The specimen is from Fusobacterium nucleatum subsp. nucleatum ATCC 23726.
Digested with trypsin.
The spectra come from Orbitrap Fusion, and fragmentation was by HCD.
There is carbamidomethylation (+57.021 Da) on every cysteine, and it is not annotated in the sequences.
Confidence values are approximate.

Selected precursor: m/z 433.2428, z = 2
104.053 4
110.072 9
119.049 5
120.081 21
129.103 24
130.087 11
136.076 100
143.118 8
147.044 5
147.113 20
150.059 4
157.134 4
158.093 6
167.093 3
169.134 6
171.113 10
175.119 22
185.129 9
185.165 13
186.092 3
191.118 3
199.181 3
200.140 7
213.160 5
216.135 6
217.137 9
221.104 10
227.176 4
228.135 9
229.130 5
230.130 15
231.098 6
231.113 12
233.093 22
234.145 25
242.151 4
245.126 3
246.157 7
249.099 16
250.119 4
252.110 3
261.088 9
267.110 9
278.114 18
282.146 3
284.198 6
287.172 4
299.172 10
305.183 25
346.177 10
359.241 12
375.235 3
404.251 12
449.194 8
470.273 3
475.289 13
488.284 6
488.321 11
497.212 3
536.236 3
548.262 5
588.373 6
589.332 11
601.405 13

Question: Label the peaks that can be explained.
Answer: y1+ = 147.113, y2+ = 234.145, y3+ = 305.183, y4+ = 404.251, y5+ = 475.289, y6+ = 588.373, b2+ = 278.114, y1-H2O+ = 129.103, y1-NH3+ = 130.087, y2-H2O+ = 216.135, y3-H2O+ = 287.172, b2-NH3+ = 261.088, a2+ = 250.119, internal-AVA = 242.151, internal-IAV = 284.198, internal-NIA = 299.172, imm Y = 136.076

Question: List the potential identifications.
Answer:
- YNIAVASK - almost certain

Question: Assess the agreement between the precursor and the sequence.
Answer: Taking 433.2425 as the calculated m/z, the error equals +0.6 ppm.

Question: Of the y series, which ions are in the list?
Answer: y1, y2, y3, y4, y5 and y6.

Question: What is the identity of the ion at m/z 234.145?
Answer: The ion observed at m/z 234.145 is y2+. It represents the last 2 residues (SK), charge 1+.

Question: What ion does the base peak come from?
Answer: The peak at m/z 136.076 is imm Y: the immonium ion of tyrosine.